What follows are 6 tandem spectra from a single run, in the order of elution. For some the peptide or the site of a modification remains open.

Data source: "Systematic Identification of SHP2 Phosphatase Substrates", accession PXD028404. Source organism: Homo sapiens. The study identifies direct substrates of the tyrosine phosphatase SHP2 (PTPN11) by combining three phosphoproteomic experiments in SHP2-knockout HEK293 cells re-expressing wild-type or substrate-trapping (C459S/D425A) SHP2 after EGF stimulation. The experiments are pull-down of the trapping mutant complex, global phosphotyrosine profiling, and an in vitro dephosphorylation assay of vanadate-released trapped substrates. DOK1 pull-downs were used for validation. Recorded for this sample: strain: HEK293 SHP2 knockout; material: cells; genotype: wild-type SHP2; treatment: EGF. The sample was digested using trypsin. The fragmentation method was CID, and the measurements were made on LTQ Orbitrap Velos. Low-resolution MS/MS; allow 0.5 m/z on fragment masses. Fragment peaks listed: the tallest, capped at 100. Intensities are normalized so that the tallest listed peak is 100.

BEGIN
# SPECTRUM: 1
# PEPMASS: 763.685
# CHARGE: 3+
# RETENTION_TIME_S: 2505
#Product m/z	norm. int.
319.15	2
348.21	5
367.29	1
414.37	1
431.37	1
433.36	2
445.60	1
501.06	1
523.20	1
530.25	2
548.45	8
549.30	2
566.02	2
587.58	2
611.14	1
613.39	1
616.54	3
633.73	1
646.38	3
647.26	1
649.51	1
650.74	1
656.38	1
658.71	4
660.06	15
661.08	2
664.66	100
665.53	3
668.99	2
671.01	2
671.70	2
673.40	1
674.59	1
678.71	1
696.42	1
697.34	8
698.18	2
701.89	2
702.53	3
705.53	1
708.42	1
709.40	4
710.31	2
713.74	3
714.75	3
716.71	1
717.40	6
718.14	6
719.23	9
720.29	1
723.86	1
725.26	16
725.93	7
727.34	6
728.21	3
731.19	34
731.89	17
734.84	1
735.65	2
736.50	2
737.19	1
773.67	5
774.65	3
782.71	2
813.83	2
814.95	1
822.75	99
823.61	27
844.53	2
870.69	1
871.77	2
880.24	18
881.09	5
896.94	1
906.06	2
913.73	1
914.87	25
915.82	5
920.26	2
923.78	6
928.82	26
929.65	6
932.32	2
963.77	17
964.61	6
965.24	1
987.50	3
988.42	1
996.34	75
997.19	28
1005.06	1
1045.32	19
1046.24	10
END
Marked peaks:
530.25 → y4
566.02 → y11++
616.54 → y12++
660.06 → y13++
717.40 → y14++
822.75 → y16++
963.77 → y18++
1045.32 → y19++
697.34 → y19+++
646.38 → b5
914.87 → y18-H3PO4++
996.34 → y19-H3PO4++
664.66 → y19-H3PO4+++
725.26 → b6-H2O
880.24 → y17++ or b17++
731.19 → precursor-H3PO4+++
647.26 → b5 M+1
Proposed peptide: SLYS[+79.9663]DPLDSTSAQAGEGVQRK, likely, 65%; else S[+79.9663]LYSDPLDSTSAQAGEGVQRK, unlikely, 25%
The fragments leave the site open.
Source protein: Docking protein 1 (DOK1, Q99704)

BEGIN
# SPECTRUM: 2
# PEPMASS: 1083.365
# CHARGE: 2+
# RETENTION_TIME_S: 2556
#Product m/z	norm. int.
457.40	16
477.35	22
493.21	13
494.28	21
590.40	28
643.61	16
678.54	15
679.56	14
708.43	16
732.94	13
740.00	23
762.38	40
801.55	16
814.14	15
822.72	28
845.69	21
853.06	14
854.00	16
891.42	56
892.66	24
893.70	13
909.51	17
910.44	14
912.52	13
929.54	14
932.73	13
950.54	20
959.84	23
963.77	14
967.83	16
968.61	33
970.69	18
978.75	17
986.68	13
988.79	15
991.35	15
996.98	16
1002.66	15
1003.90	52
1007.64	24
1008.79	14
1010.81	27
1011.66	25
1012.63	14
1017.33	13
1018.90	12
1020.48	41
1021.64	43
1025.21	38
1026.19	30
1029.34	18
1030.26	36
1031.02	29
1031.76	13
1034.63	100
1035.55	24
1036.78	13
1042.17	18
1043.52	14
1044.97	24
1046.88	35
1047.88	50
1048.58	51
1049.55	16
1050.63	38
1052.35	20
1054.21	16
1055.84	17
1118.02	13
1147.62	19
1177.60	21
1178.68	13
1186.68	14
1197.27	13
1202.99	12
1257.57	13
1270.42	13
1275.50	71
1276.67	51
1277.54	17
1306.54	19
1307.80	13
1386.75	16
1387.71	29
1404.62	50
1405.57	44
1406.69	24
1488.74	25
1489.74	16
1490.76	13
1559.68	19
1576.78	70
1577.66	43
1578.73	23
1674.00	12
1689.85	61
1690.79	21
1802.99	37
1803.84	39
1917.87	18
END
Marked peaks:
477.35 → y4
590.40 → y5
762.38 → y7
891.42 → y8
1020.48 → y9
1275.50 → b12
1404.62 → b13
1576.78 → b15
1689.85 → b16
1802.99 → b17
1917.87 → b18
1048.58 → b11-H3PO4
1177.60 → b12-H3PO4
1257.57 → b12-H2O
1306.54 → b13-H3PO4
1034.63 → precursor-H3PO4++
1049.55 → b11-H3PO4 M+1
1276.67 → b12 M+1
1405.57 → b13 M+1
1577.66 → b15 M+1
1690.79 → b16 M+1
1803.84 → b17 M+1
Proposed peptide: M[+15.9949]ES[+79.9663]EGGADDSAEEGDLLDDD, likely, 70%; else M[+15.9949]ESEGGADDS[+79.9663]AEEGDLLDDD, unlikely, 20%
The fragments leave the site open.
Source protein: Heterogeneous nuclear ribonucleoproteins C1/C2 (HNRNPC, P07910)

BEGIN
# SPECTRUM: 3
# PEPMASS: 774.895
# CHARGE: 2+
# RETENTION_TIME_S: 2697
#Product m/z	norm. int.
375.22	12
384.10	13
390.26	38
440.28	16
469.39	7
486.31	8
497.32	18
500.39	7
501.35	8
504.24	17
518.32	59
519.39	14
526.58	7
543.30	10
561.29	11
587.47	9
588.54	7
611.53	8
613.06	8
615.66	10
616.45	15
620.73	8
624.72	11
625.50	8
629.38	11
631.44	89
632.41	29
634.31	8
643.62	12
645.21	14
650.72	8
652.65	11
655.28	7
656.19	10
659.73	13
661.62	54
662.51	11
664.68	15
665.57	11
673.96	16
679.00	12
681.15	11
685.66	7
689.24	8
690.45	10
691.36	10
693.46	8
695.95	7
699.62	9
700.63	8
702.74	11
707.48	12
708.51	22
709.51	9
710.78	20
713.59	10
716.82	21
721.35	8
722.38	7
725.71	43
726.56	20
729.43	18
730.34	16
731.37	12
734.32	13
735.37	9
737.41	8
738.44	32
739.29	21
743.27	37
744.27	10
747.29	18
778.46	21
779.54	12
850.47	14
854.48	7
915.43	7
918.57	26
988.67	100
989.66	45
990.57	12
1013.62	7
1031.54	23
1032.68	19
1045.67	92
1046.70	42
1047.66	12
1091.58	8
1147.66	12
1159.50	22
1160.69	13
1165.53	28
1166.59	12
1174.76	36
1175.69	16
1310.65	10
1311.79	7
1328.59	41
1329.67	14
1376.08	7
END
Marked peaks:
390.26 → y3
518.32 → y4
631.44 → y5
778.46 → y6
988.67 → y8
1045.67 → y9
1174.76 → y10
661.62 → y11++
375.22 → b4
504.24 → b5
561.29 → b6
918.57 → b9
1031.54 → b10
500.39 → y4-H2O
501.35 → y4-NH3
486.31 → b5-H2O
543.30 → b6-H2O
1013.62 → b10-H2O
519.39 → y4 M+1
632.41 → y5 M+1
779.54 → y6 M+1
989.66 → y8 M+1
1032.68 → b10 M+1
1046.70 → y9 M+1
1175.69 → y10 M+1
Proposed peptide: GAVM[+15.9949]EGPLFLQSQR, confident, 99%
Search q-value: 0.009
Source protein: Docking protein 1 (DOK1, Q99704)
Order not fixed by the main ion series: G1-V3, P7-L8, S12-R14

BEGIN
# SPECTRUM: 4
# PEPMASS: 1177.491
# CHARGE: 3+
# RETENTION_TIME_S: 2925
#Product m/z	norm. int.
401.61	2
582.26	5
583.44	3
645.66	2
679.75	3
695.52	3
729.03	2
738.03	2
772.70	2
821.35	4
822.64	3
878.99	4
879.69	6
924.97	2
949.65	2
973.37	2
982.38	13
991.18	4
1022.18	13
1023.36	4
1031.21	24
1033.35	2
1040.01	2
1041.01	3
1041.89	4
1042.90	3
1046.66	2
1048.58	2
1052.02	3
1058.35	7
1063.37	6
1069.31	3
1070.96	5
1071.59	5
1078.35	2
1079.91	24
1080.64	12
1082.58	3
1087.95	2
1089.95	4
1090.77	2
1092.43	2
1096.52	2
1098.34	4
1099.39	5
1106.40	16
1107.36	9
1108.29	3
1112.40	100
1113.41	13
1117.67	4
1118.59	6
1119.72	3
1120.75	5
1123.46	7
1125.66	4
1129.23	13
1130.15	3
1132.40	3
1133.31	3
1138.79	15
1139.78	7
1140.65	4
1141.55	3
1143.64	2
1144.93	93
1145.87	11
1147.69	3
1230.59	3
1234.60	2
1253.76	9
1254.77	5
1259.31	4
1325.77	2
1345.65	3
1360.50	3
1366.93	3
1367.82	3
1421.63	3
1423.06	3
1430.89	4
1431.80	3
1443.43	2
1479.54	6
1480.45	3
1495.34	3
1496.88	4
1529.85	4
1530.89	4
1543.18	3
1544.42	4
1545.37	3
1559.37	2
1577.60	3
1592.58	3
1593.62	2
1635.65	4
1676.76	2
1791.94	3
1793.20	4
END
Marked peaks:
1046.66 → y9
1031.21 → y24+++
1253.76 → b11
1529.85 → b13
1676.76 → b14
1791.94 → b15
1129.23 → b28+++
821.35 → y14-H3PO4++
878.99 → y15-H3PO4++
1112.40 → b18-H2O++ or b18-NH3++
1144.93 → precursor-H3PO4+++
1530.89 → b13 M+1
Proposed peptide: VATAPTRYYDDIYFDS[+79.9663]DS[+79.9663]EDEDRAVQ[+0.9840]VTK, likely, 75%; else VATAPTRYYDDIYFDS[+79.9663]DS[+79.9663]EDEDRAVQVTK as its M+1 isotope, unlikely, 5%
The extra dalton could be deamidation or an isotope peak.

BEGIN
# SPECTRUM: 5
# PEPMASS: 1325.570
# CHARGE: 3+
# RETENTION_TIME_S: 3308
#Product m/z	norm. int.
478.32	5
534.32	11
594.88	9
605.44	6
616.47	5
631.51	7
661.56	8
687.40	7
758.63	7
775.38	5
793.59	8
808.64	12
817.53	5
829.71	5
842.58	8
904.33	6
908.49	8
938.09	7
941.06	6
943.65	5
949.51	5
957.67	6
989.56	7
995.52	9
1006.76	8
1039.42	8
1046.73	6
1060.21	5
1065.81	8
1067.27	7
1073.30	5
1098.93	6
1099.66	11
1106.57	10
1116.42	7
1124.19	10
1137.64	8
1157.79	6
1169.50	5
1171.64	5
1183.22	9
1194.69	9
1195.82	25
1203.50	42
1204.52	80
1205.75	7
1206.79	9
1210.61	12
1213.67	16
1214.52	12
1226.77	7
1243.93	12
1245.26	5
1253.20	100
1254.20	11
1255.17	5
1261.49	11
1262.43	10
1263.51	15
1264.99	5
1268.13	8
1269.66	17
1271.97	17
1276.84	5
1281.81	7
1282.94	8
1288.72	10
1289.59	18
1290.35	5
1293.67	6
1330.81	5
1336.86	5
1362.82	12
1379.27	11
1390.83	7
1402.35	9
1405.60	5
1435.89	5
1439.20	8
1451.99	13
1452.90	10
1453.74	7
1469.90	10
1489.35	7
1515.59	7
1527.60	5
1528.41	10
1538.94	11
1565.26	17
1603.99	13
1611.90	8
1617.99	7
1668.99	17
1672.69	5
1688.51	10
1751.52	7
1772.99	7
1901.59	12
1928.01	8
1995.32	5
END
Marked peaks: nothing assigned
Proposed peptide: unknown

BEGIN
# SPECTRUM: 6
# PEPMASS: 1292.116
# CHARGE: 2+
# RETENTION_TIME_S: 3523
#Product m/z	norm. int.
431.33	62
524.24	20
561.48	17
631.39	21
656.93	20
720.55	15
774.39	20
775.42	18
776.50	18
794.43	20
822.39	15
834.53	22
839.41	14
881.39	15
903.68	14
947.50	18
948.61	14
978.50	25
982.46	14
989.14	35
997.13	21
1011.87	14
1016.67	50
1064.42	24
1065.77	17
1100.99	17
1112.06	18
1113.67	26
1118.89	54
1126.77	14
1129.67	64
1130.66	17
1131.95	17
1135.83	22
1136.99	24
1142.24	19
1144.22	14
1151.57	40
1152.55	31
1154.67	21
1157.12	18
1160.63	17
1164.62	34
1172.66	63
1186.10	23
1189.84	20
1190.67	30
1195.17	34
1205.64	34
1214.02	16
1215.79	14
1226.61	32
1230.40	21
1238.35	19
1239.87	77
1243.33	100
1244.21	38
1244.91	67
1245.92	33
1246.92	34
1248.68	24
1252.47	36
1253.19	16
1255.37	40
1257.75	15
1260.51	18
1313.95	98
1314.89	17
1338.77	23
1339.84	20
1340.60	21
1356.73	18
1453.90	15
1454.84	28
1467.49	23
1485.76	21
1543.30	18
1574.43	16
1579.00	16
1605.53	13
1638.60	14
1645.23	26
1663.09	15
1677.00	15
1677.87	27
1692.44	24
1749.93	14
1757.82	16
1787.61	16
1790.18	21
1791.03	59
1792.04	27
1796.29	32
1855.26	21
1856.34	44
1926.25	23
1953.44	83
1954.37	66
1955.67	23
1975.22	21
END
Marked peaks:
431.33 → y4
631.39 → y6
794.43 → y7
978.50 → y9
1172.66 → y11
1454.84 → y13
774.39 → b8
903.68 → b9
1016.67 → b10
1129.67 → b11
1244.91 → b12
1677.00 → b16
776.50 → y7-H2O
1154.67 → y11-H2O
1356.73 → y13-H3PO4
1313.95 → b13-H3PO4
1579.00 → b16-H3PO4
1243.33 → precursor-H3PO4++
1130.66 → b11 M+1
1245.92 → b12 M+1
1314.89 → b13-H3PO4 M+1
Proposed peptide: LPSPPGPQELLDS[+79.9663]PPALYAEPLDS, confident, 99%
Source protein: Docking protein 1 (DOK1, Q99704)
Order not fixed by the main ion series: L1-Q8, A19-E20, P21-S24